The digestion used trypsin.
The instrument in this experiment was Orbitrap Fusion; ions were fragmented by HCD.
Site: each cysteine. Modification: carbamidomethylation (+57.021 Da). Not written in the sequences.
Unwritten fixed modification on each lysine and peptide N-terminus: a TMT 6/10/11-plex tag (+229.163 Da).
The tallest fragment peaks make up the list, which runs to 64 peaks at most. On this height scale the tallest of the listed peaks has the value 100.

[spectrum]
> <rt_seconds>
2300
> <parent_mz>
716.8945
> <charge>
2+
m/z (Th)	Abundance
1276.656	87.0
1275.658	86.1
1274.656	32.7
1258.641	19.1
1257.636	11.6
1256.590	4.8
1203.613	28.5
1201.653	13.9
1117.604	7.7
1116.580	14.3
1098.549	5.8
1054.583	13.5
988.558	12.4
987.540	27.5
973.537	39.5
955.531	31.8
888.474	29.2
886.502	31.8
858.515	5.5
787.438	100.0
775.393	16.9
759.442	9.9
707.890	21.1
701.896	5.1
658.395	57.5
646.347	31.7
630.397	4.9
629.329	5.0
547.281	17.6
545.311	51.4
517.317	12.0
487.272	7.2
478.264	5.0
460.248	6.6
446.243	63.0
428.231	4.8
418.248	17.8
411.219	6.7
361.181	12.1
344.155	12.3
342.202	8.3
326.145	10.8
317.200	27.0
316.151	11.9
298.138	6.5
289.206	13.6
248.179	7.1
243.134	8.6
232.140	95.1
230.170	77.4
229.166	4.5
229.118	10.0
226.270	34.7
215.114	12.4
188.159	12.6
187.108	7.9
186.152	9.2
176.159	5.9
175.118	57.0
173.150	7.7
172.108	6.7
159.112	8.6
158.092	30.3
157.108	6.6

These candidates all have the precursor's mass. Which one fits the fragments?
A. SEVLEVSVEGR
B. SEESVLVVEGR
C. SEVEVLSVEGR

Answer: A
Matched b and y ions: 18 for A, 11 for B and 15 for C.

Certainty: confident
Fragment ions:
y1-H2O 157.11
y1-NH3 158.09
int(VS-CO) 159.11
y1 175.12
int(VS) 187.11
y2-NH3 215.11
int(EV) 229.12
cleaved tag 230.17
y2 232.14
int(LE) 243.13
a1 289.21
int(EVS-H2O) 298.14
int(EVS) 316.15
b1 317.20
int(EVL) 342.20
y3-NH3 344.16
y3 361.18
a2 418.25
b2-H2O 428.23
b2 446.24
y4 460.25
a3 517.32
b3 545.31
y5 547.28
y6-NH3 629.33
a4 630.40
y6 646.35
b4 658.40
parent-H2O++ 707.89
a5 759.44
y7 775.39
b5 787.44
a6 858.52
b6 886.50
y8 888.47
b7-H2O 955.53
b7 973.54
y9 987.54
b8-H2O 1054.58
y10 1116.58
b9 1201.65